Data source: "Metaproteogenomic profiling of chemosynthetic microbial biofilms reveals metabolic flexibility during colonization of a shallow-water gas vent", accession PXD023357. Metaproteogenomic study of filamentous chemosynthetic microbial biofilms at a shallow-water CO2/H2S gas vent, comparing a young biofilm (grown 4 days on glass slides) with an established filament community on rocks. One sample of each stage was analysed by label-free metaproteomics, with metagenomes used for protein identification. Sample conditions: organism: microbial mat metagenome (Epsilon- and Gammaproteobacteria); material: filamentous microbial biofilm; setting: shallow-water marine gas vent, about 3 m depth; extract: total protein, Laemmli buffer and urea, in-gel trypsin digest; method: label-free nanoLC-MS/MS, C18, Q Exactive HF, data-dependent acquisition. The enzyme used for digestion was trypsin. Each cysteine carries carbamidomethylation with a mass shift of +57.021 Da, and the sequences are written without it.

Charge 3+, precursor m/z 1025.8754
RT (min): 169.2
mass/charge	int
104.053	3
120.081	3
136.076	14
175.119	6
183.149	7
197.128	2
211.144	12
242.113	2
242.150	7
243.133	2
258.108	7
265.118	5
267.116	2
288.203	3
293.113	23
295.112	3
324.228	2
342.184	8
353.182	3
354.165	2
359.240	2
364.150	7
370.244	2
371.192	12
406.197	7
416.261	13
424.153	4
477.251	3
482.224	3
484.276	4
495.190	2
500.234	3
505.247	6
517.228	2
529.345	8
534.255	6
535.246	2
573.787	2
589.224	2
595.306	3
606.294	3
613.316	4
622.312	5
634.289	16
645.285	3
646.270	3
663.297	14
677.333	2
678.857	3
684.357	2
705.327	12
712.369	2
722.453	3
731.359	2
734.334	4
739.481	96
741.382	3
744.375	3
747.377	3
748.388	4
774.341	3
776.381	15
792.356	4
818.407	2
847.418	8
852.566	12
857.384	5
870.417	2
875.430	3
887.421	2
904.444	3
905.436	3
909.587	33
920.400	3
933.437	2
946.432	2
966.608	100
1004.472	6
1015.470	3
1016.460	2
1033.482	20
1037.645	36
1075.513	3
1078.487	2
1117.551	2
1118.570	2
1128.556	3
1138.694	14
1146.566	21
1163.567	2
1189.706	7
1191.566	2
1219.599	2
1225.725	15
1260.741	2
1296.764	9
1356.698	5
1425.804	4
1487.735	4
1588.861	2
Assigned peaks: no assignments
Leading candidate: none found
Precursor neutral mass: 3074.604 Da